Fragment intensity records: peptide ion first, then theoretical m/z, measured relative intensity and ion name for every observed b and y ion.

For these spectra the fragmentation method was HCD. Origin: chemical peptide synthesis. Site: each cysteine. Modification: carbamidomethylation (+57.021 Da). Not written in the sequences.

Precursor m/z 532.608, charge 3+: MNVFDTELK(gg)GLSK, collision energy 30
147.113; 42.0% = y1+
234.145; 47.0% = y2+
246.091; 100.0% = b2+
323.698; 7.0% = y5++
345.159; 26.0% = b3+
347.229; 8.0% = y3+
380.240; 19.0% = y6++
404.250; 91.0% = y4+
444.761; 3.0% = y7++
495.285; 22.0% = y8++
552.798; 17.0% = y9++
607.254; 7.0% = b5+
626.333; 53.0% = y10++
646.388; 82.0% = y5+
675.867; 47.0% = y11++
708.302; 6.0% = b6+
732.888; 17.0% = y12++
759.472; 56.0% = y6+
888.515; 23.0% = y7+
989.563; 27.0% = y8+
1104.589; 36.0% = y9+
1251.658; 28.0% = y10+

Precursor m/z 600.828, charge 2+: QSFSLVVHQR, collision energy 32
175.119; 24.0% = y1+
216.098; 21.0% = b2+
303.178; 28.0% = y2+
363.166; 9.0% = b3+
419.748; 7.0% = y7++
440.236; 58.0% = y3+
493.283; 6.0% = y8++
536.799; 18.0% = y9++
539.305; 87.0% = y4+
638.373; 100.0% = y5+
751.457; 44.0% = y6+
838.489; 72.0% = y7+
985.558; 70.0% = y8+
1072.590; 21.0% = y9+

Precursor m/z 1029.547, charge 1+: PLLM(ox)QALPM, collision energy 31
211.144; 22.0% = b2+
247.111; 9.0% = y2+
324.228; 33.0% = b3+
471.264; 38.0% = b4+
599.322; 26.0% = b5+
670.359; 100.0% = b6+
783.443; 45.0% = b7+

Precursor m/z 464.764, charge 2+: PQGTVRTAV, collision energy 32
118.086; 4.0% = y1+
189.123; 1.0% = y2+
226.119; 21.0% = b2+
283.140; 3.0% = b3+
406.225; 2.0% = b8++
446.272; 4.0% = y4+
545.341; 5.0% = y5+
646.388; 7.0% = y6+
703.410; 100.0% = y7+
831.468; 51.0% = y8+

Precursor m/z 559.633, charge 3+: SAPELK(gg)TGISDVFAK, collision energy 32
147.113; 18.0% = y1+
159.076; 26.0% = b2+
183.113; 3.0% = y3++
218.150; 16.0% = y2+
333.676; 4.0% = y6++
365.218; 26.0% = y3+
370.701; 5.0% = b6++
390.219; 2.0% = y7++
464.287; 27.0% = y4+
579.314; 18.0% = y5+
590.322; 8.0% = y10++
646.864; 7.0% = y11++
666.346; 100.0% = y6+
740.394; 17.0% = b6+
759.912; 42.0% = y13++
779.430; 15.0% = y7+
836.451; 35.0% = y8+
937.499; 35.0% = y9+
1179.637; 7.0% = y10+
1292.721; 3.0% = y11+

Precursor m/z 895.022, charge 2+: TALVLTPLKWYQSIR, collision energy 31
173.092; 17.0% = b2+
175.119; 8.0% = y1+
286.176; 46.0% = b3+
385.245; 23.0% = b4+
490.769; 3.0% = y7++
498.329; 6.0% = b5+
503.294; 3.0% = y4+
595.838; 14.0% = y9++
599.376; 4.0% = b6+
646.362; 14.0% = y10++
666.357; 8.0% = y5+
702.904; 5.0% = y11++
752.438; 6.0% = y12++
808.980; 9.0% = y13++
844.498; 3.0% = y14++
852.436; 15.0% = y6+
980.531; 9.0% = y7+
1093.615; 5.0% = y8+
1190.668; 100.0% = y9+
1291.716; 44.0% = y10+
1404.800; 40.0% = y11+
1503.868; 9.0% = y12+
1616.952; 2.0% = y13+

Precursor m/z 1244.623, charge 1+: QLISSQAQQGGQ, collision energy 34
147.076; 40.0% = y1+
204.098; 28.0% = y2+
242.150; 100.0% = b2+
261.119; 24.0% = y3+
355.234; 88.0% = b3+
389.178; 72.0% = y4+
442.266; 18.0% = b4+
517.237; 27.0% = y5+
529.298; 20.0% = b5+
588.274; 19.0% = y6+
657.357; 14.0% = b6+
716.332; 5.0% = y7+
728.394; 24.0% = b7+
856.452; 8.0% = b8+
890.396; 2.0% = y9+
984.511; 3.0% = b9+
1098.554; 2.0% = b11+
1116.564; 3.0% = y11+

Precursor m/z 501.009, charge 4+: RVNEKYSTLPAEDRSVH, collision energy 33
156.077; 44.0% = y1+
249.643; 5.0% = y4++
255.145; 1.0% = y2+
256.177; 3.0% = b2+
304.151; 3.0% = y8+++
307.156; 13.0% = y5++
314.182; 2.0% = b5++
342.177; 2.0% = y3+
370.220; 15.0% = b3+
395.714; 21.0% = b6++
407.196; 3.0% = y7++
439.230; 6.0% = b7++
455.723; 100.0% = y8++
489.754; 3.0% = b8++
498.278; 6.0% = y4+
499.262; 37.0% = b4+
501.591; 1.0% = y13+++
512.265; 14.0% = y9++
546.296; 3.0% = b9++
553.953; 1.0% = b14+++
562.788; 4.0% = y10++
582.964; 1.0% = b15+++
606.304; 12.0% = y11++
613.305; 6.0% = y5+
615.987; 2.0% = b16+++
627.357; 33.0% = b5+
687.836; 4.0% = y12++
742.348; 8.0% = y6+
790.421; 2.0% = b6+
813.385; 11.0% = y7+
910.438; 45.0% = y8+
1023.522; 2.0% = y9+
1091.584; 1.0% = b9+

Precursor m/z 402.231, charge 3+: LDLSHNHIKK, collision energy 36
147.113; 100.0% = y1+
229.118; 63.0% = b2+
275.208; 93.0% = y2+
388.292; 26.0% = y3+
388.730; 25.0% = y6++
432.246; 39.0% = y7++
488.788; 6.0% = y8++
525.351; 32.0% = y4+
546.301; 12.0% = y9++
639.394; 40.0% = y5+
776.453; 20.0% = y6+
817.395; 16.0% = b7+
863.485; 37.0% = y7+